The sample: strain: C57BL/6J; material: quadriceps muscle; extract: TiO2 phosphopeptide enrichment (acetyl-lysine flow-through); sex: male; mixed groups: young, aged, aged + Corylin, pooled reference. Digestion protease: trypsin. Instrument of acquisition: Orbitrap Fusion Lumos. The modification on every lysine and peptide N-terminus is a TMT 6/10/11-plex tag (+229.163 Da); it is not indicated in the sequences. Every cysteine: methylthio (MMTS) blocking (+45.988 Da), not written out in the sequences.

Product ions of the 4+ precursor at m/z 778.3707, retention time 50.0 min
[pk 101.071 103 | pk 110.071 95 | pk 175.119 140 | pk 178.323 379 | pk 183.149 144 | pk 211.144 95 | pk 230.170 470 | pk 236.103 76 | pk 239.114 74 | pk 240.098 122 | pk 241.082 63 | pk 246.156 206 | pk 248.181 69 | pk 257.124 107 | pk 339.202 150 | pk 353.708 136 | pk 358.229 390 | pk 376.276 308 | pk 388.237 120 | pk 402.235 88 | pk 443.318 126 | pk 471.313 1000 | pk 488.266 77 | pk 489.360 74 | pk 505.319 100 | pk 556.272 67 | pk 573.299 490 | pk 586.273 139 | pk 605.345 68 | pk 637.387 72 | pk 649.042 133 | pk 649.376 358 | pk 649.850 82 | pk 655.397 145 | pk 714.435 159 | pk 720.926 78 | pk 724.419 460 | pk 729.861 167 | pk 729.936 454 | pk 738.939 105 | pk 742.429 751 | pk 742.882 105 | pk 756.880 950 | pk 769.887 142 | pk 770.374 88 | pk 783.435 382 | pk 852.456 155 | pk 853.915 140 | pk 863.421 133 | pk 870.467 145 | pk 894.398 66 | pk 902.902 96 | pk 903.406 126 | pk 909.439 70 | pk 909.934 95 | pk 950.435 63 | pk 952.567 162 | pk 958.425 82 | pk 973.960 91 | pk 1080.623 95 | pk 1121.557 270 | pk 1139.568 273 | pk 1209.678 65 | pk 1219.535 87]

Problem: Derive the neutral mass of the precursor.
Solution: Using (m/z − 1.00728) × 4, the mass is 3109.454 Da.

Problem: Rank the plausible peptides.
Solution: QIPSSPLQQPAS[Phospho]PNHPGDS[Phospho]PLPTEAR
Estimated confidence: 99%

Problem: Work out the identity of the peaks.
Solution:
| m/z | ion |
|---|---|
| 101.07 | imm(Q) |
| 110.07 | imm(H) |
| 175.12 | y1 |
| 183.15 | IP-CO internal |
| 211.14 | IP internal |
| 230.17 | whole tag |
| 246.16 | y2 |
| 257.12 | QQ internal |
| 339.20 | PLQ internal |
| 358.23 | b1 |
| 443.32 | a2 |
| 471.31 | b2 |
| 556.27 | y5-NH3 |
| 573.30 | y5 |
| 637.39 | b4-H2O |
| 655.40 | b4 |
| 714.44 | a5 |
| 724.42 | b5-H2O |
| 742.43 | b5 |
| 783.44 | y7 |
| 852.46 | y8-H3PO4 |
| 902.90 | y17-H3PO4++ |
| 903.41 | y17-H3PO4++ M+1 |
| 950.44 | y8 |
| 952.57 | b7 |
| 1080.62 | b8 |
| 1121.56 | y11-H3PO4 |
| 1219.54 | y11 |

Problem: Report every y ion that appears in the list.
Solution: y1, y2, y5, y7, y8 and y11.

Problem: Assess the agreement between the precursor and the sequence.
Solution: A theoretical m/z of 778.3691 puts the error at +2.0 ppm.

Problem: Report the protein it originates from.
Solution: Supervillin (Svil, Q8K4L3), residues 230 to 255.